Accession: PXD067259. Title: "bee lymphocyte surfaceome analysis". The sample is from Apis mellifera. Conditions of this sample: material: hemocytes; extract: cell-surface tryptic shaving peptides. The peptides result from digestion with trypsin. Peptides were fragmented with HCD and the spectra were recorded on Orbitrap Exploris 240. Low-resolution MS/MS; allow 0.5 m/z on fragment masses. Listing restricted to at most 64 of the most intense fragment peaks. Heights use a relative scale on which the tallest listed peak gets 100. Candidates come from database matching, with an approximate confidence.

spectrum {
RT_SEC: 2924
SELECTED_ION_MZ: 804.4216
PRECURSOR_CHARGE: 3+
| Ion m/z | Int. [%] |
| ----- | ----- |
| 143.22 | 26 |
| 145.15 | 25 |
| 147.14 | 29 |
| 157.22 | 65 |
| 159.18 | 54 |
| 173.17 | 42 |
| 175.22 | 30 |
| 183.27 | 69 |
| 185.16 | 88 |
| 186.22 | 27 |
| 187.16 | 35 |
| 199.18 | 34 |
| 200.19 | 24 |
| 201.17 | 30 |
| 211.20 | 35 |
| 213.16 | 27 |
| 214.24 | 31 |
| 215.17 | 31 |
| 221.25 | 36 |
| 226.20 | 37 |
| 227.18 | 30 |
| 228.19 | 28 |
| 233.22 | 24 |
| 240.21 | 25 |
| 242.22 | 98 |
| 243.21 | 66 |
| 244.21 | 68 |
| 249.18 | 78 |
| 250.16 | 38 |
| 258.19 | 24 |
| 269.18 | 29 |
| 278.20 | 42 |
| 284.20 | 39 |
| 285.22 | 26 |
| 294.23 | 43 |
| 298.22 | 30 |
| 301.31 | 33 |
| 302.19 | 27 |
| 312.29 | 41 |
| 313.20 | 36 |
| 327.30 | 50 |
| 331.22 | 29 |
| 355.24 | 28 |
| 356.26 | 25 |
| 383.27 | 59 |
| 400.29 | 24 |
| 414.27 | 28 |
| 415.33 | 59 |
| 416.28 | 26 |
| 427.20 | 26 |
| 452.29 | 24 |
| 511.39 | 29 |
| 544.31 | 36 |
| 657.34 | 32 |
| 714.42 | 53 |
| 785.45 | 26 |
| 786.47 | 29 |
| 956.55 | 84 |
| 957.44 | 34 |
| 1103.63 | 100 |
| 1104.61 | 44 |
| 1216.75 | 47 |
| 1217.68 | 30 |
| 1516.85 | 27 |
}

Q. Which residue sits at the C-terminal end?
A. Lysine, written K.

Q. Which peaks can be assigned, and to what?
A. y1 147.14 | y2 278.20 | y3 415.33 | y4 544.31 | y5 657.34 | y6 714.42 | y7 785.45 | y9 956.55 | y10 1103.63 | y11 1216.75 | y14 1516.85 | b2 185.16 | b3 242.22 | b4 355.24 | b5-NH3 452.29 | a2 157.22 | a3 214.24 | y9 isotope 957.44 | y10 isotope 1104.61 | y11 isotope 1217.68

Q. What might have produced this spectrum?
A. IAGINESPITAQLFGNAGLEHMK (99%)

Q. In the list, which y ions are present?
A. y1, y2, y3, y4, y5, y6, y7, y9, y10, y11 and y14.

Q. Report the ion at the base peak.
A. m/z 1103.63 is labelled y10, which refers to the last 10 residues (FGNAGLEHMK), charge 1+.